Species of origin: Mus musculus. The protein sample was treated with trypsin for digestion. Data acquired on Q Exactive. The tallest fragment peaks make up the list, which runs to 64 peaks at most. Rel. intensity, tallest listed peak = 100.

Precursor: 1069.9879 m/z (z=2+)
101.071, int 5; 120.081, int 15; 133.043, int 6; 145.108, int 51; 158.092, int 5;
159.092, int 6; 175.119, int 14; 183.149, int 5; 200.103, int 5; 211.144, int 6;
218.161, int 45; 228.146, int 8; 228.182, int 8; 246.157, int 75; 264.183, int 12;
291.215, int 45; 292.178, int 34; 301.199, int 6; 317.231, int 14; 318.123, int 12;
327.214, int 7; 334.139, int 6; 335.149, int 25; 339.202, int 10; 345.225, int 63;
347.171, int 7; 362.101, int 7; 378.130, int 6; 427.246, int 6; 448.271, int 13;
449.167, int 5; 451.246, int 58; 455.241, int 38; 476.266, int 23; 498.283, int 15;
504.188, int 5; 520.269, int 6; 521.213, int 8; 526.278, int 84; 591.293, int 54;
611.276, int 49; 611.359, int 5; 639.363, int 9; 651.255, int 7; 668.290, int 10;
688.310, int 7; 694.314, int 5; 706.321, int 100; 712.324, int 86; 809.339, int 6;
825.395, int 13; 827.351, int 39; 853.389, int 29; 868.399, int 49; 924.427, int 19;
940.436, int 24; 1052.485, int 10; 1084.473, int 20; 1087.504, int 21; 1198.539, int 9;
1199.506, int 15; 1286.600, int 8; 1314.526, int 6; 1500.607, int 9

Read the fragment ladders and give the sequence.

The precursor ion at m/z 1069.9879 carries charge 2+, so its neutral mass is 2137.961 Da.

Stepping through the y ions from the C-terminus, beginning from water plus a proton (19.018):
y1 291.215: +272.197 = K(+144.10)
y2 451.246: +160.031 = C(+57.02)
y3 611.276: +160.030 = C(+57.02)
y4 712.324: +101.048 = T
y5 827.351: +115.027 = D
y6 940.436: +113.085 = L/I
y7 1087.504: +147.068 = F
y9 1286.600: +199.096 = tentatively A + Q, order unknown
Interval from the last y ion to the full peptide (MH+): 852.37 = an unresolved gap

b-ion series, N-terminus onward, starting at 1.007 (a proton):
b1 246.157: +245.150 = T with the terminal +144.10
b2 345.225: +99.068 = V
b3 476.266: +131.041 = M
b4 591.293: +115.027 = D
b5 706.321: +115.028 = D
b6 853.389: +147.068 = F
b7 924.427: +71.038 = A
b8 1052.485: +128.058 = Q

The sequence assigned to this spectrum is (itraq4)-TVMDDFAQFLDTC(cam)C(cam)K(itraq4), and its computed mass is 2137.973 Da. The masses do not tell L from I, so that choice is not read from the ladders.

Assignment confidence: 99%
Identified fragments: 291.215 y1 | 451.246 y2 | 611.276 y3 | 712.324 y4 | 827.351 y5 | 940.436 y6 | 1087.504 y7 | 1286.600 y9 | 246.157 b1 | 345.225 b2 | 476.266 b3 | 591.293 b4 | 706.321 b5 | 853.389 b6 | 924.427 b7 | 1052.485 b8 | 694.314 y4-H2O | 809.339 y5-H2O | 1198.539 y8-NH3 | 327.214 b2-H2O | 688.310 b5-H2O | 218.161 a1 | 317.231 a2 | 448.271 a3 | 825.395 a6 | 200.103 int(AQ) | 334.139 int(DFA) | 347.171 int(FAQ) | 362.101 int(MDD) | 378.130 int(DDF) | 449.167 int(DDFA) | 101.071 imm(Q) | 120.081 imm(F) | 133.043 imm(C(cam)) | 145.108 cleaved tag